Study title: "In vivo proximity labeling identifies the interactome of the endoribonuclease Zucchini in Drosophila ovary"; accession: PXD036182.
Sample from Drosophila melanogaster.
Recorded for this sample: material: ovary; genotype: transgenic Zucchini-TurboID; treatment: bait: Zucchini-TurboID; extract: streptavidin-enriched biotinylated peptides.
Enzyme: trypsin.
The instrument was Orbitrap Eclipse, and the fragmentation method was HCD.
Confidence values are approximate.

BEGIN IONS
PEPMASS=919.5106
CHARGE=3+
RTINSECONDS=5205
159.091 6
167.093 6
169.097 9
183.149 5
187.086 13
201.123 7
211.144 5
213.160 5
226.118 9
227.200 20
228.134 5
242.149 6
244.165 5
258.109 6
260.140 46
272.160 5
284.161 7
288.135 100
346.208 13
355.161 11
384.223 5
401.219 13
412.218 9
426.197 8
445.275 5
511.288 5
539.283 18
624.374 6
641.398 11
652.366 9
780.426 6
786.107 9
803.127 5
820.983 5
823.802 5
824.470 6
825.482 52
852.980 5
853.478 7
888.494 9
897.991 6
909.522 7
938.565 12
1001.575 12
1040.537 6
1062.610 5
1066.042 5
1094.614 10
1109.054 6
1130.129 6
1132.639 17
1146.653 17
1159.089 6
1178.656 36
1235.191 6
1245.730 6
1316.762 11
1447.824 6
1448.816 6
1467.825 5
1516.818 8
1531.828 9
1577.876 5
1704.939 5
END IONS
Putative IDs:
1) TWLPAGEALLQM(ox)IAIH(cam)LPSPVVAQK (prob. 90%)
Mods: oxidation on M12 and carbamidomethylation on H16
Calculated mass: 2755.5095 Da
Matched intensity: 74%
Bond coverage: 15 of 24
Protein match: Eukaryotic translation elongation factor 2 (eEF2, P13060)
Measured neutral mass: 2755.510 Da
Explained peaks: 159.09 immonium W; 169.10 int. PA; 183.15 int. LP-28; 211.14 int. LP; 226.12 int. PAG; 242.15 int. LQ; 258.11 int. AGE; 260.14 a2; 284.16 int. SPV; 288.14 b2; 346.21 y3; 355.16 int. PAGE; 401.22 b3; 426.20 int. PAGEA; 445.28 y4; 539.28 int. PAGEAL; 624.37 y6-17; 641.40 y6; 780.43 y14-17^2+; 786.11 y22^3+; 820.98 y15-64^2+; 823.80 y23^3+; 825.48 y8; 852.98 y15^2+; 853.48 y15^2+ 13C; 909.52 y16^2+; 938.57 y9; 1001.58 y18^2+; 1062.61 y20-64^2+; 1094.61 y20^2+; 1130.13 y21^2+; 1132.64 y10; 1146.65 y22-64^2+; 1178.66 y22^2+; 1235.19 y23^2+; 1245.73 y11; 1316.76 y12; 1704.94 y15